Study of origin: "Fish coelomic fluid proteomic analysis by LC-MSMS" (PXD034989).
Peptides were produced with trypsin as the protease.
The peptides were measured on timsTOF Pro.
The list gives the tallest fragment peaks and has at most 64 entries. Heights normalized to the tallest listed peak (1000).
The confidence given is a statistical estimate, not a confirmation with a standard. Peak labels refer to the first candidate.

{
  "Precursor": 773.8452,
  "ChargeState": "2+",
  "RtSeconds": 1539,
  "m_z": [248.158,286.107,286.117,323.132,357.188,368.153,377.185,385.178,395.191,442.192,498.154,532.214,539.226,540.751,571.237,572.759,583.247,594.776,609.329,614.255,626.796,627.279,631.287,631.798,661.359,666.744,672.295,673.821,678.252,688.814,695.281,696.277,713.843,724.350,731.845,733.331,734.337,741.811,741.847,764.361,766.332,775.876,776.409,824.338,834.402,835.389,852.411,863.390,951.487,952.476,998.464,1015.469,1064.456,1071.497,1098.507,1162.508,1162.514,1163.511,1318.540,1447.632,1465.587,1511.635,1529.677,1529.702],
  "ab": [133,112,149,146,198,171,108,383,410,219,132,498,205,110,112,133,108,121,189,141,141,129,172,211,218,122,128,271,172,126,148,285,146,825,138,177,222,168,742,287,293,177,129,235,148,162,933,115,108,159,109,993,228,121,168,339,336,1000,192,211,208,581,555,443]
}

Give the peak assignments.
248.158 → y2
286.117 → b3
357.188 → a4
368.153 → b4-NH3
377.185 → y3-H2O
385.178 → b4
395.191 → y3
532.214 → b5
572.759 → y9-H2O 2+
609.329 → y5
631.287 → y10 2+
678.252 → b6-NH3
695.281 → b6
724.350 → y6
741.847 → prec-CH4SO 2+
834.402 → y7-H2O
835.389 → y7-NH3
852.411 → y7
998.464 → y8-NH3
1015.469 → y8
1098.507 → y9-CH4SO
1162.514 → y9

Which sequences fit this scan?
- GNNVM[Oxidation]YQDTIM[Oxidation]TK, probability 99%